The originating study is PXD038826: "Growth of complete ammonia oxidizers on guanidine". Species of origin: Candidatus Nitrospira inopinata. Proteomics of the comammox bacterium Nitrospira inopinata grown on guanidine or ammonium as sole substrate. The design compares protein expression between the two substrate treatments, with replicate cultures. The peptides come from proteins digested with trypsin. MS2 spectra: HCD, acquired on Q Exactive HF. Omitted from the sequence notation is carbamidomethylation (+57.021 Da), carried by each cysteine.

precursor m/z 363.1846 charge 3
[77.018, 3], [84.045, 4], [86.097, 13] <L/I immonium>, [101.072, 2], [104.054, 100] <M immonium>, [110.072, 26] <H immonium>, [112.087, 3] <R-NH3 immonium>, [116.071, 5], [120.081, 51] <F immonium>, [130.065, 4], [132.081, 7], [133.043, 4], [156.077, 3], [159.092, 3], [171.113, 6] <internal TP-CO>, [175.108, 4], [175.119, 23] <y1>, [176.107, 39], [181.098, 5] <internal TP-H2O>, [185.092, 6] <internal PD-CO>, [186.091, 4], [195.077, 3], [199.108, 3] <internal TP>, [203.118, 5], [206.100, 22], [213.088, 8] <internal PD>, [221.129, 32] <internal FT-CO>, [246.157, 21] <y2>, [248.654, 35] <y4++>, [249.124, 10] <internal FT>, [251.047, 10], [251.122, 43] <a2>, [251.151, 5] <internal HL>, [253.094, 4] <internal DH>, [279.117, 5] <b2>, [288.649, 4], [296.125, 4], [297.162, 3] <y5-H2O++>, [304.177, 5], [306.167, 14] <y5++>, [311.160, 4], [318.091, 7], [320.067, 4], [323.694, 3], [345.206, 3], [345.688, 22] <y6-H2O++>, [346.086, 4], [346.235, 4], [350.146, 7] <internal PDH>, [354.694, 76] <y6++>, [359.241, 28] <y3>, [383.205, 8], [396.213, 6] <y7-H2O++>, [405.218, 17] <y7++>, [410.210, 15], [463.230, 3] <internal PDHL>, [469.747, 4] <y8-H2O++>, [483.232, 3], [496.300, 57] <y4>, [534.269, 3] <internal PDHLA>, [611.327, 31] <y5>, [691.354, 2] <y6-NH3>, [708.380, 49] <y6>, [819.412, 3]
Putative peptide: MFTPDHLAR [almost certain]
Monoisotopic mass: 1086.5280 Da
Precursor mass error: +3.6 ppm
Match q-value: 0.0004
Source protein: Metal-dependent carboxypeptidase (NITINOP_1893, A0A0S4KQY7)
Protein positions: 476-484
Measured neutral mass: 1086.532 Da
Residues whose order the peaks leave open: M1-F2